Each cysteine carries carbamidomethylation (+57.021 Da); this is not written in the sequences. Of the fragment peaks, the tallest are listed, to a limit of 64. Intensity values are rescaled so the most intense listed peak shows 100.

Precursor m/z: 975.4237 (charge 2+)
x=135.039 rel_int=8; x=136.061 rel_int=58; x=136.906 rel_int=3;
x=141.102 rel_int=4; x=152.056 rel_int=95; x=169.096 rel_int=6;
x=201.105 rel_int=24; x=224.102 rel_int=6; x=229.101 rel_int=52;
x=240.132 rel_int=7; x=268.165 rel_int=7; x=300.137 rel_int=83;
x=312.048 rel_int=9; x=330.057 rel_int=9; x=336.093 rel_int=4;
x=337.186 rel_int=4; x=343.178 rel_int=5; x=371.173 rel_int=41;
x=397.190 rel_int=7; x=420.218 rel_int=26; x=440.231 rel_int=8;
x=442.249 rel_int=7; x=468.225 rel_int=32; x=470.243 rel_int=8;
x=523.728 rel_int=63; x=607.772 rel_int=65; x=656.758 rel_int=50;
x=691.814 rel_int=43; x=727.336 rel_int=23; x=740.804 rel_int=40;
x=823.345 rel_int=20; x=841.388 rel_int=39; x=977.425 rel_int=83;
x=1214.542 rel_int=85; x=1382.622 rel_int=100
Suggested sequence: AVPMAPAPAS[Phospho]PGSSNDSSAR 0.98
Modifications: phosphorylation on S10
Matched intensity: 74%
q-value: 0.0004
Protein match: Microtubule-associated protein 1S (MAP1S, Q66K74)
Species: Homo sapiens
Residues whose order the peaks leave open: A1-P3, M4-A5, P6-A7, P8-S10, P11-G12, S13-D16, S17-R20
Annotated peaks: 141.10 AP-CO internal | 169.10 AP internal | 201.11 PM-CO internal | 229.10 PM internal | 240.13 APA internal | 268.17 b3 | 300.14 PMA internal | 336.09 PAS[Phospho] internal | 337.19 APAP internal | 371.17 MAPA internal | 397.19 PMAP internal | 420.22 y4 | 442.25 a5 | 468.23 PMAPA internal | 470.24 b5 | 523.73 y11-H3PO4++ | 607.77 y13-H3PO4++ | 656.76 y13++ | 691.81 y15-H3PO4++ | 727.34 y16-H3PO4++ | 740.80 y15++ | 823.35 y8 | 841.39 y18-H3PO4++ | 977.43 y10 | 1382.62 y15-H3PO4

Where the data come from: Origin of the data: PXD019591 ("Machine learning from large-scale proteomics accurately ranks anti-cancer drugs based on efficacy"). The sample derives from Homo sapiens. Proteomic and phosphoproteomic profiling of a panel of AML, esophageal and hepatocellular carcinoma cell lines, each grown in three independent cultures, to train a machine learning model that ranks anti-cancer drugs by efficacy. Runs are basal profiles without drug treatment. Conditions of this sample: material: cancer cell line. Protein cleavage by trypsin. The mass spectrometer was Q Exactive Plus.